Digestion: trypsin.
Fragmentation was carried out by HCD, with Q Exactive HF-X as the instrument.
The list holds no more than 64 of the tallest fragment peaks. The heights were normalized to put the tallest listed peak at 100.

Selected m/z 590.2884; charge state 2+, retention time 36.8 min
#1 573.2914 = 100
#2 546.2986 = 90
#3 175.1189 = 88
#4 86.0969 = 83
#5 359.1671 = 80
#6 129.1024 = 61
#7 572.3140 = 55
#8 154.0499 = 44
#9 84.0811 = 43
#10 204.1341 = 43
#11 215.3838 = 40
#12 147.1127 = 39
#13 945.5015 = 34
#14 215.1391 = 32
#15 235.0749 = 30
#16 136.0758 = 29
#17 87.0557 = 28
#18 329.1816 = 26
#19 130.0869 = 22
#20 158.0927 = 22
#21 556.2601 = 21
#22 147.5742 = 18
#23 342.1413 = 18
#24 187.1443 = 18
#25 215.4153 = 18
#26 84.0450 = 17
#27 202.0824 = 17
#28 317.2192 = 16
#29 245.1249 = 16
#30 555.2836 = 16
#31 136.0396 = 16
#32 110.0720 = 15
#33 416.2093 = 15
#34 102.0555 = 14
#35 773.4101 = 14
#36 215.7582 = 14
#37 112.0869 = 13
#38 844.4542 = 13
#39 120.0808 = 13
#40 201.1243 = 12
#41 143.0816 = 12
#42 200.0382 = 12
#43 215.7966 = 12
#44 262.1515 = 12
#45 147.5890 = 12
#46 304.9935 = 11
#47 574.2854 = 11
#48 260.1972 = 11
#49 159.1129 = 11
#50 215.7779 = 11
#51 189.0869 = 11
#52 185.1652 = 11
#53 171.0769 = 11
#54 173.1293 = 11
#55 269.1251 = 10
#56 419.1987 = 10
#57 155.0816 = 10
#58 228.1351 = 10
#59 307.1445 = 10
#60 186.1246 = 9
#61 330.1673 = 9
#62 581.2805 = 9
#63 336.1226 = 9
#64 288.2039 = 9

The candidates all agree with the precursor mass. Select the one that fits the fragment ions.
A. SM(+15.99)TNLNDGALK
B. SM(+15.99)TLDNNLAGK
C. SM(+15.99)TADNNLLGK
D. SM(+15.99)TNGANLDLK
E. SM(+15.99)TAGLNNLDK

Choice C, SM(+15.99)TADNNLLGK.

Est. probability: 0.99
Labelled peaks: Imm-L/I 86.0969; y1-H2O 129.1024; Imm-K-NH3 84.0811; y2 204.1341; y1 147.1127; y9 945.5015; b2 235.0749; Imm-N 87.0557; y1-NH3 130.0869; y3 317.2192; y7 773.4101; y8 844.4542; b2-CH4SO 171.0769; y2-H2O 186.1246; precursor-H2O++ 581.2805; b3 336.1226